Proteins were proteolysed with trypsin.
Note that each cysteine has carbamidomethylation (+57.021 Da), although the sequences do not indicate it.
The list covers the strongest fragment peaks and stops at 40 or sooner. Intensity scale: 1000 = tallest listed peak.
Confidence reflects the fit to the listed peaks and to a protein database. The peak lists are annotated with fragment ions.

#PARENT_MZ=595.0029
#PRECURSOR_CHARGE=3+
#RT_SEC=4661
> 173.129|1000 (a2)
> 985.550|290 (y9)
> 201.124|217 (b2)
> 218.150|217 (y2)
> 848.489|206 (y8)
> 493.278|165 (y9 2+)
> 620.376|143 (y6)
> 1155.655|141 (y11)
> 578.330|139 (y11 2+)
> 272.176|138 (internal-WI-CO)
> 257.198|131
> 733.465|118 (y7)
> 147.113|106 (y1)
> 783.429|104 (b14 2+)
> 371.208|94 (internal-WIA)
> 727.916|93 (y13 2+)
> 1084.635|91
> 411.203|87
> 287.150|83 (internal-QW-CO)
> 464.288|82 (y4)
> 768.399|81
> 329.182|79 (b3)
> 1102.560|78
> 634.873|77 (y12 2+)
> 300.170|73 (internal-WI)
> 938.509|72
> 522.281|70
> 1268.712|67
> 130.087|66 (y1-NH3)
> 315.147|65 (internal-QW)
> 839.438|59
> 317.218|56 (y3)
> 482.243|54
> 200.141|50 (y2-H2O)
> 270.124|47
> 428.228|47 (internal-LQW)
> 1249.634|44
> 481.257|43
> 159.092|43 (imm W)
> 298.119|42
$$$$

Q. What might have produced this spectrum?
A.
1. SLQWIAVHDIGVFVAK	99%